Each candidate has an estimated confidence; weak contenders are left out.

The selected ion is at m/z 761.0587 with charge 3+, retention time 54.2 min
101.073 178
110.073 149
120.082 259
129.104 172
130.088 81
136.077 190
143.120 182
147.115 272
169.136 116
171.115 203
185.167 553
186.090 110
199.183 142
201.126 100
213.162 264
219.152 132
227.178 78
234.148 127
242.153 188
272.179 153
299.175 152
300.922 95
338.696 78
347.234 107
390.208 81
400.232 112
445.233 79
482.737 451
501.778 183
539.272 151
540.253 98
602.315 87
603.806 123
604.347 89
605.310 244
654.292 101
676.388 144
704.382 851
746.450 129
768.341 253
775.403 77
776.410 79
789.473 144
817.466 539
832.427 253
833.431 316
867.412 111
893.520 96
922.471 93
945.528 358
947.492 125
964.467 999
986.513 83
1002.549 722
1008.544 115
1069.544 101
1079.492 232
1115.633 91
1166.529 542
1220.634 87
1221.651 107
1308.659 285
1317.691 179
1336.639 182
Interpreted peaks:
147.12: y1+ +K
539.27: y4+ +NFM
654.29: y5+ +D
768.34: y6+ +N
867.41: y7+ +V
964.47: y8+ +P
482.74: y8++
1079.49: y9+ +D
540.25: y9++
1166.53: y10+ +S
1336.64: y12+ +GI
605.31: b5+
704.38: b6+ +V
817.47: b7+ +I
945.53: b8+ +Q
1002.55: b9+ +G
501.78: b9++
1115.63: b10+ +I
1317.69: b12+ +SD
129.10: y1-H2O+
130.09: y1-NH3+
400.23: b7-H2O++
676.39: a6+
789.47: a7+
143.12: internal GI-CO
171.12: internal GI
185.17: internal VI-CO
186.09: internal QG
201.13: internal IS
213.16: internal VI
242.15: internal IQ
299.18: internal IQG
101.07: Q immonium
120.08: F immonium
136.08: Y immonium
Proposed sequence: GRDLYVIQGISDPVNDNFMK, confident
Molecular formula: C100H157N27O32S | Calculated monoisotopic mass: 2280.1209 Da | Explained intensity: 73% | Bond coverage: 13 of 19 | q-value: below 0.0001 | Precursor neutral mass: 2280.154 Da | Order not fixed by the main ion series: G1-Y5, N17-M19

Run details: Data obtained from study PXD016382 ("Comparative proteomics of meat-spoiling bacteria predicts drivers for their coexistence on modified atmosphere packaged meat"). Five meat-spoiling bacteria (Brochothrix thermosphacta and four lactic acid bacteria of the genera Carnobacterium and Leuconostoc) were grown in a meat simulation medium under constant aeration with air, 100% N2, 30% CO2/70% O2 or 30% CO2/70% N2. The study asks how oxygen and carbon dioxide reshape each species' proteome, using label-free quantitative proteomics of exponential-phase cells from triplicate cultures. Sample details: material: bacterial cells; medium: meat simulation medium; time: exponential growth phase. Enzyme: trypsin. Fragment spectra were generated by HCD and measured on Q Exactive HF-X.